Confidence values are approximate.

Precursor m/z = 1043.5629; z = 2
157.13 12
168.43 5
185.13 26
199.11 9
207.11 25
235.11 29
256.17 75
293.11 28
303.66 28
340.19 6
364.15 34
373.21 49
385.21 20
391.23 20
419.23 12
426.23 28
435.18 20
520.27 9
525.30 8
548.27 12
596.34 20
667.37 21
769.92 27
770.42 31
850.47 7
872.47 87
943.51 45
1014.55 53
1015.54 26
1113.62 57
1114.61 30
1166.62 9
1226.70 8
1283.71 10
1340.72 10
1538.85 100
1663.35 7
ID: ALAYEPTGGIVAAPTTSLPEK, probability 0.99
Modified residues: none
Molecular formula: C94H152N22O31
Error: +5.7 ppm
Share of listed intensity explained: 81%
Stretches of unproven order: A1-L2, P6-T7, P14-L18, P19-K21
Ion assignments: 157.13 a2, 185.13 b2, 199.11 internal PT, 207.11 internal AY-28, 235.11 internal AY, 256.17 b3, 293.11 internal YE, 340.19 internal LPE, 364.15 internal AYE, 373.21 y3, 391.23 a4, 419.23 b4, 426.23 internal PTGGI, 520.27 a5, 525.30 internal PTGGIV, 548.27 b5, 769.92 y16^2, 770.42 y16^2 isotope, 872.47 y8, 943.51 y9, 1014.55 y10, 1113.62 y11, 1226.70 y12, 1283.71 y13, 1340.72 y14, 1538.85 y16

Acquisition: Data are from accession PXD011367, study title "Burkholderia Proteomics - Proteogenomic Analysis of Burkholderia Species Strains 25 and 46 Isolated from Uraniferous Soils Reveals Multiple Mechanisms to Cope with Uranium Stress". Sample: Burkholderia sp. H5.7(2011). Sample conditions: strain: SRS-46; genome: SAMN08567954; material: cells; treatment: uranyl nitrate; dose: 1000 µM uranium; time: 1 day; medium: 4 M medium with 0.04% yeast extract. The enzyme used for digestion was trypsin. Spectra from Q Exactive.